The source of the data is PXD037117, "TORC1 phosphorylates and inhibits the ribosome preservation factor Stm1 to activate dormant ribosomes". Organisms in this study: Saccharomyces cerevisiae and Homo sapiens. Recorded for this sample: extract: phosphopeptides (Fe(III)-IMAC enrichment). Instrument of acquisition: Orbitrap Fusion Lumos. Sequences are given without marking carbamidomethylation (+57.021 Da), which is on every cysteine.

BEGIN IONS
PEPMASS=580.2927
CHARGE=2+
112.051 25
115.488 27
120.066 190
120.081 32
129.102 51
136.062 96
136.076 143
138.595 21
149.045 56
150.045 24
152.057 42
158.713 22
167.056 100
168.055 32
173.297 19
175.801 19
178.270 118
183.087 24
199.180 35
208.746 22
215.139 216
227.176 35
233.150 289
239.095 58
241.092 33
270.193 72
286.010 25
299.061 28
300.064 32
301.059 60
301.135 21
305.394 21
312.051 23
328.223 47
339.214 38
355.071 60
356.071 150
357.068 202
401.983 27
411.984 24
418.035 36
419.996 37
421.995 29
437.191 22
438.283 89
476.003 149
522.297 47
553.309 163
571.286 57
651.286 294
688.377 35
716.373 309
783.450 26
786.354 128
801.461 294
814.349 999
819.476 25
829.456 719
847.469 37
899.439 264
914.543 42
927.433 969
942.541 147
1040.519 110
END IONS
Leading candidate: RLS[Phospho]VDYILT
Confidence: 0.99
Not ruled out: none
Formula: C49H83N12O18P
Monoisotopic mass: 1158.5686 Da
Matched intensity: 70%
Bond coverage: 6 of 8
Observed mass: 1158.571 Da
Residues the ladder does not order: R1-L2, V4-D5
Matched peaks: 120.066 (y1) | 136.076 (Imm-Y) | 199.180 (internal IL-CO) | 215.139 (y2-H2O) | 227.176 (internal IL) | 233.150 (y2) | 270.193 (b2) | 328.223 (y3-H2O) | 339.214 (b3-H3PO4) | 437.191 (b3) | 438.283 (b4-H3PO4) | 553.309 (b5-H3PO4) | 571.286 (precursor-H2O 2+) | 651.286 (b5) | 716.373 (b6-H3PO4) | 786.354 (a6) | 814.349 (b6) | 829.456 (b7-H3PO4) | 899.439 (a7) | 927.433 (b7) | 942.541 (b8-H3PO4) | 1040.519 (b8)